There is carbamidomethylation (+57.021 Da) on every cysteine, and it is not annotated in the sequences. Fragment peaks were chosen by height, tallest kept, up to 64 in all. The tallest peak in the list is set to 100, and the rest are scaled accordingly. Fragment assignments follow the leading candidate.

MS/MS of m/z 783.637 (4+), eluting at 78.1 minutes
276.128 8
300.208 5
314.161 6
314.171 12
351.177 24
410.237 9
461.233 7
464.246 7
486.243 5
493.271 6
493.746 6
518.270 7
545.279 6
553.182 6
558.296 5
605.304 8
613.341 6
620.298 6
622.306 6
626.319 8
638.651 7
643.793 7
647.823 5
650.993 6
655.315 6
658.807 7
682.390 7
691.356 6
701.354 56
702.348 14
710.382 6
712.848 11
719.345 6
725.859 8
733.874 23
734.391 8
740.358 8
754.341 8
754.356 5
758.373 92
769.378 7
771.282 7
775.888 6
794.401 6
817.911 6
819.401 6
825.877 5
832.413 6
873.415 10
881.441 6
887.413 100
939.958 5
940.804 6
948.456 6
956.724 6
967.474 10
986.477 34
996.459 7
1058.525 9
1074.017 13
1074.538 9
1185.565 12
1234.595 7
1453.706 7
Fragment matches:
701.35	y6
351.18	y6^2
758.37	y7 +G
887.41	y8 +E
986.48	y9 +V
493.75	y9^2
1185.57	y11 +QA
733.87	y14^2 +PLA
314.17	b3 +DVV
461.23	b4 +F
754.36	b13^2
740.36	y7-H2O
620.30	y12-NH3^2
775.89	y15-NH3^2
873.42	b16-NH3^2
410.24	internal PLAQ
Candidate: DVVFDYLHATAFQGTPLAQAVEGPSENVR, very likely
Chemical formula: C140H211N37O45
Monoisotopic mass: 3130.5360 Da
Intensity explained: 55%
Backbone bonds with an ion: 9 of 28
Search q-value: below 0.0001
Residues the ladder does not order: D1-V3, D5-Q13, G14-T15, P16-A18, Q19-A20, P24-R29

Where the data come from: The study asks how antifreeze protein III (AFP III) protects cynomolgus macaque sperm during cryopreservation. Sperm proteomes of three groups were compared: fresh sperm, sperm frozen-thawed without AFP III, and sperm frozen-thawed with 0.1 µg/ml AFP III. Conditions of this sample: organism: Macaca fascicularis; material: sperm. The protease here was trypsin. Note that the instrument was timsTOF Pro.